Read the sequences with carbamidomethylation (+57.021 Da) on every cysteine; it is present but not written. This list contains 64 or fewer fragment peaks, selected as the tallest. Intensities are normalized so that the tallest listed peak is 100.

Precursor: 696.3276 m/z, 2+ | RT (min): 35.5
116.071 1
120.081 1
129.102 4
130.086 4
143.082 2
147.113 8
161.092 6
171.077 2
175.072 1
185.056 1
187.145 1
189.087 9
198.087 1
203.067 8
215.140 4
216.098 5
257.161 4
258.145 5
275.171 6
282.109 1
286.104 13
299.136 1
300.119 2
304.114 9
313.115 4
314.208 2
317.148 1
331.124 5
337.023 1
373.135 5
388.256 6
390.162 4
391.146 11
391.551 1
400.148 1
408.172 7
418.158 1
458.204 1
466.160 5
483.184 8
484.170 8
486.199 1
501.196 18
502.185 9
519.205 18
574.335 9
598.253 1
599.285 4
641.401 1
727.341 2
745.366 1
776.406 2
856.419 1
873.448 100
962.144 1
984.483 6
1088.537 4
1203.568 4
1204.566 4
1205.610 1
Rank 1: TSDSQPSDWIQK, probability 99%
Modifications: none
Cleavages seen: 8 of 11
Protein match: Leucine-rich repeat-containing protein 31 (LRRC31, Q6UY01)
Taxon: Homo sapiens
What each peak is: y1-H2O (129.102), y1-NH3 (130.086), y1 (147.113), a2 (161.092), b2-H2O (171.077), int SD-CO (175.072), int SD-H2O (185.056), b2 (189.087), int SQ-H2O (198.087), int SD (203.067), int SQ (216.098), y2-H2O (257.161), y2-NH3 (258.145), y2 (275.171), int PSD-H2O (282.109), b3-H2O (286.104), int PSD (300.119), b3 (304.114), int DSQ-H2O (313.115), int DSQ (331.124), b4-H2O (373.135), y3 (388.256), b4 (391.146), int SDSQ (418.158), int PSDW (486.199), b5-H2O (501.196), b5 (519.205), y4 (574.335), b6-H2O (598.253), int PSDWI (599.285), int PSDWIQ (727.341), y7-NH3 (856.419), y7 (873.448), y8-NH3 (984.483), y9 (1088.537), y10 (1203.568), y10 isotope (1204.566)

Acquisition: Species sampled: Homo sapiens. The proteins had been digested by trypsin. How were the ions fragmented? By HCD.